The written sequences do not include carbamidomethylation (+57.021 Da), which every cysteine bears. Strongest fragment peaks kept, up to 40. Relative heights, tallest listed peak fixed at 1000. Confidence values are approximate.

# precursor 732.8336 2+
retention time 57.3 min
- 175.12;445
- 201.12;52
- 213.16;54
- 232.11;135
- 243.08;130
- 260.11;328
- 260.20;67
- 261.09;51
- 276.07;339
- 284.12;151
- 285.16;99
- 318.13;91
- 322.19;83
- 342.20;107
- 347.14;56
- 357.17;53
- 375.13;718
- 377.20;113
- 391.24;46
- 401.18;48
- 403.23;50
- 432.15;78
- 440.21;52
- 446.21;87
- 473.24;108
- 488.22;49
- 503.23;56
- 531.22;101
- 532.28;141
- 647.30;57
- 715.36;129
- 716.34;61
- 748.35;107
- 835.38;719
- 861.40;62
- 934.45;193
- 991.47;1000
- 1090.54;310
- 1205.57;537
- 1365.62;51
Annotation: 175.12 (y1+), 232.11 (a2+), 260.11 (b2+), 276.07 (internal CD), 347.14 (a3+), 375.13 (b3+), 403.23 (y3+), 432.15 (internal CDVG), 503.23 (a5+), 531.22 (b5+), 532.28 (y4+), 647.30 (y5+), 748.35 (y6+), 835.38 (y7+), 934.45 (y8+), 991.47 (y9+), 1090.54 (y10+), 1205.57 (y11+)
Leading candidate: VCDVGVSTDEIDR - 99%
Modified residues: only the fixed ones
Theoretical neutral mass: 1463.6562 Da
Matched intensity: 75%
Bond coverage: 10 of 12
Precursor neutral mass: 1463.653 Da

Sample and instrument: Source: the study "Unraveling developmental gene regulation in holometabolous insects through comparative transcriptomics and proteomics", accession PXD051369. Sample organism: Bombyx mori. Recorded for this sample: material: whole animal; time: egg, freshly laid (white); stage: egg. Enzyme used for proteolysis: trypsin. The instrument was Orbitrap Exploris 480, and the fragmentation method was HCD.